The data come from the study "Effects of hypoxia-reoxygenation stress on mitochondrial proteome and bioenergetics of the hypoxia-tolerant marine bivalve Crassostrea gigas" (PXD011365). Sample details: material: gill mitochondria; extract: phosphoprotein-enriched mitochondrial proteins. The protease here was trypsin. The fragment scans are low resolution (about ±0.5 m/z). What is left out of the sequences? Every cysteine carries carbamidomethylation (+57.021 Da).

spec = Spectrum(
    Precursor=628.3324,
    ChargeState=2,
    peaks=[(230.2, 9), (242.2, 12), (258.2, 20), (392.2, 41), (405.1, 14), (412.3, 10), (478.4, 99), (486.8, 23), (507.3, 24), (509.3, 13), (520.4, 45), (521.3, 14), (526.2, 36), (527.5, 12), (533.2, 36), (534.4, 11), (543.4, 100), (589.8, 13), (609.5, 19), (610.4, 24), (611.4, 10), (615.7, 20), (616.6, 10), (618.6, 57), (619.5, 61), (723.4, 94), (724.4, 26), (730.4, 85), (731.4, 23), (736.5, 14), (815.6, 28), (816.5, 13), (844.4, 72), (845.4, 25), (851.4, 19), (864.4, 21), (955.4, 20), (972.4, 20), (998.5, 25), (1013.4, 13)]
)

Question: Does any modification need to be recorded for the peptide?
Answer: No modifications to list.

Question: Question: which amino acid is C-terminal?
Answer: R (arginine).

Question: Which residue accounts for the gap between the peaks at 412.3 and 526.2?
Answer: Delta = 113.9; match: asparagine (N) (residue mass 114.0).

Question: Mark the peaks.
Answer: 392.2 (y3) | 520.4 (y4) | 730.4 (y6) | 844.4 (y7) | 972.4 (y8) | 486.8 (y8++) | 543.4 (y9++) | 412.3 (b4) | 526.2 (b5) | 736.5 (b7) | 864.4 (b8) | 955.4 (y8-NH3) | 509.3 (b5-NH3) | 619.5 (precursor-H2O++) | 521.3 (y4 M+1) | 731.4 (y6 M+1) | 845.4 (y7 M+1)

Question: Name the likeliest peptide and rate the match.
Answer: AVLQNPLQGCR, probability 99%